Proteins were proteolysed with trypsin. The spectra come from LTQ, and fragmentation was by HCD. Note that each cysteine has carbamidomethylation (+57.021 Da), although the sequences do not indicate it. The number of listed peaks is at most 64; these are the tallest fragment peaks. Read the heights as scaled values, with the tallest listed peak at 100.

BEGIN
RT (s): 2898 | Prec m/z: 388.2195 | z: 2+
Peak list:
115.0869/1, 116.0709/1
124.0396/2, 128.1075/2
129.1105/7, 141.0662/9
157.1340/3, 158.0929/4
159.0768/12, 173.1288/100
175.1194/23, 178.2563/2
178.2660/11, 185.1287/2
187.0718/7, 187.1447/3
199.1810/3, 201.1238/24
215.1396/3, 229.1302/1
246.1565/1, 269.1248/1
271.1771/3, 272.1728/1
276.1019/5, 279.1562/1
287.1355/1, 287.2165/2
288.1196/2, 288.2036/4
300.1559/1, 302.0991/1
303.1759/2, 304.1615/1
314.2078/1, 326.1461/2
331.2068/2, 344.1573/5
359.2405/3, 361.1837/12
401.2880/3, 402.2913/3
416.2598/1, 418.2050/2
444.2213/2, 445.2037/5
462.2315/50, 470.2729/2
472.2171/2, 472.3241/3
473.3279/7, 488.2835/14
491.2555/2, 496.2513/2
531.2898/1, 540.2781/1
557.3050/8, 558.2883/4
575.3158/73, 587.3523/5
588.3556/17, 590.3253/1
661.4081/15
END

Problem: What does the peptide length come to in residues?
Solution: A total of 7 residues.

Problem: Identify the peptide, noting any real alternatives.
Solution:
#1 SLLTGER [99%]

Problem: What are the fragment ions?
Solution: 141.0662 [int TG-H2O], 158.0929 [y1-NH3], 159.0768 [int TG], 173.1288 [a2], 175.1194 [y1], 187.0718 [int GE], 187.1447 [int LT-CO], 201.1238 [b2], 215.1396 [int LT], 279.1562 [y5-H2O++], 287.1355 [y2-NH3], 288.1196 [int TGE], 304.1615 [y2], 314.2078 [b3], 344.1573 [y3-NH3], 361.1837 [y3], 444.2213 [y4-H2O], 445.2037 [y4-NH3], 462.2315 [y4], 557.3050 [y5-H2O], 558.2883 [y5-NH3], 575.3158 [y5]

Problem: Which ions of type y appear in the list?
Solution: y1, y2, y3, y4 and y5.

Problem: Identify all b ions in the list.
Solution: b2 and b3.

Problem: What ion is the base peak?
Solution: The ion observed at m/z 173.1288 is a2. It represents the first 2 residues (SL), charge 1+, minus CO.

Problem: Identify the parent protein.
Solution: Probable nicotinate-nucleotide pyrophosphorylase [carboxylating] (nadC, Q2JZX3), residues 97 to 103.